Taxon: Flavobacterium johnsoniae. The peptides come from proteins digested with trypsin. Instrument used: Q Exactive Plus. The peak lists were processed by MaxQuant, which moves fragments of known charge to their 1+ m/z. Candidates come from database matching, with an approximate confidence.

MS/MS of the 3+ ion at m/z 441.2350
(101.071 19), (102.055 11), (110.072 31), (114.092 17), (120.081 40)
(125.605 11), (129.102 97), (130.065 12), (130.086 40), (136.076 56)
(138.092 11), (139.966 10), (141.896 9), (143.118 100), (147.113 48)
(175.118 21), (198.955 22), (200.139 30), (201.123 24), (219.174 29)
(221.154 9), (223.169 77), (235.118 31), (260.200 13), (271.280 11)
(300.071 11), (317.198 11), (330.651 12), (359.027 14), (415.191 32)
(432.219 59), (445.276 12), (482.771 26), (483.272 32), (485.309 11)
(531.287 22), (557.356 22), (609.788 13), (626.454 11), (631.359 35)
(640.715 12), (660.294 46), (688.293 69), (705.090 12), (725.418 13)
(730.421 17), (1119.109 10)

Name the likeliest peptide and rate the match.
IDEPHVWANLK
Chance of being right: 0.99

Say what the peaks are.
m/z 102.055: imm E
m/z 110.072: imm H
m/z 129.102: y1-H2O
m/z 130.086: y1-NH3
m/z 147.113: y1
m/z 201.123: a2
m/z 260.200: y2
m/z 445.276: y4
m/z 482.771: y8++
m/z 483.272: y8++ iso1
m/z 631.359: y5
m/z 730.421: y6

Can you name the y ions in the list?
y1, y2, y4, y5, y6 and y8.

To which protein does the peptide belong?
Carbohydrate-binding family 9-like protein (BKM63_11280, A0A1J7CKT4), residues 92 to 102.

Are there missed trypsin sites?
None were missed.